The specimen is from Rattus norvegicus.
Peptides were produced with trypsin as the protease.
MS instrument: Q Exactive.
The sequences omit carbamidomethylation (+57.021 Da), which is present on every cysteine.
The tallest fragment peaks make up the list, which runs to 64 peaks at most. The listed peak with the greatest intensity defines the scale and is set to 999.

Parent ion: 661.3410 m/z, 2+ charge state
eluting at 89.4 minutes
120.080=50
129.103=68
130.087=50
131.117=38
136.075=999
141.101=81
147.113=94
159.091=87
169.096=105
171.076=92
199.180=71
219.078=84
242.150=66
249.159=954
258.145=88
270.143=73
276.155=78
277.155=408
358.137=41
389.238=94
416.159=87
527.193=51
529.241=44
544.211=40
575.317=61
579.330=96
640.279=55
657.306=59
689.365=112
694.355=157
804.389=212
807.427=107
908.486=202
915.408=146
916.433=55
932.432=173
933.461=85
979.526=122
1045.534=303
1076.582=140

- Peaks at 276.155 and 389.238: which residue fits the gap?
  They sit 113.083 apart, and that matches leucine or isoleucine (L/I) (residue mass 113.084).

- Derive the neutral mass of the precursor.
  Computed: 1320.667 Da. Method: (m/z − 1.00728) × 2.

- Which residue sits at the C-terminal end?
  Lysine [K].

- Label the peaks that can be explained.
    136.075 imm(Y)
  249.159 a2
  277.155 b2
  1045.534 y8
  804.389 y6
  915.408 y7-NH3
  689.365 y5
  389.238 y3
  147.113 y1
  258.145 y2-H2O
  416.159 int DNW
  159.091 imm(W)
  933.461 b7
  276.155 y2
  129.103 y1-H2O
  242.150 int LQ
  575.317 y4
  916.433 b7-NH3
  130.087 y1-NH3
  529.241 int DNWL
  358.137 int QDN

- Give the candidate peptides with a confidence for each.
  YLLQDNWLEK, high

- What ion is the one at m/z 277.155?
  For m/z 277.155, the assignment is b2: the first 2 residues (YL), charge 1+.

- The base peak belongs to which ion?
  Ion: imm(Y). m/z: 136.075. Corresponds to the immonium ion of tyrosine.

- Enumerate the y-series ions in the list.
  y1, y2, y3, y4, y5, y6 and y8.